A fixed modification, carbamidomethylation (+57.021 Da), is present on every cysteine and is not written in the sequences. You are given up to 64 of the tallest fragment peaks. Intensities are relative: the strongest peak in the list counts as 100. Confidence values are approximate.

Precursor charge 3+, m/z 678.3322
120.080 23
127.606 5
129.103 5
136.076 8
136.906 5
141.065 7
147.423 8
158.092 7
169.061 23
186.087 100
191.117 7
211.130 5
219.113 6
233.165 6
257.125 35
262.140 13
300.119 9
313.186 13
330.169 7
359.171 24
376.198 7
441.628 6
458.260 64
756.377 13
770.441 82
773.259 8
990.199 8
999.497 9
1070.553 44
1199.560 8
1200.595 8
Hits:
1. ANAFIDTTEANDPSKPVDK (0.90)
Mods: none
Molecular formula: C87H137N23O33
Calculated monoisotopic mass: 2031.9749 Da
Share of listed intensity explained: 77%
Cleavages seen: 6 of 18
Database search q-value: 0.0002
Residues whose order the peaks leave open: A1-N2, F4-E9, A10-D12, P13-K15, P16-V17, D18-K19
Explained peaks: 186.087 b2, 770.441 y7, 458.260 y4, 1070.553 y10, 257.125 b3, 169.061 b2-NH3, 120.080 imm(F), 262.140 y2, 313.186 internal-PSK, 300.119 internal-DPS, 330.169 internal-IDT, 158.092 a2, 191.117 internal-AF-CO, 219.113 internal-AF, 129.103 y1-H2O

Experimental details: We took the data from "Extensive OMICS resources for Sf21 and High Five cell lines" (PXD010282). Species in the dataset: Spodoptera frugiperda and Trichoplusia ni. Sample details: strain: High Five; material: cells; extract: tryptic peptides, high pH reversed-phase prefractionated; method: MaxQuant Andromeda peak list, HCD FTMS. Proteolysis: trypsin. Charge deconvolution was applied to those fragments whose charge was readable.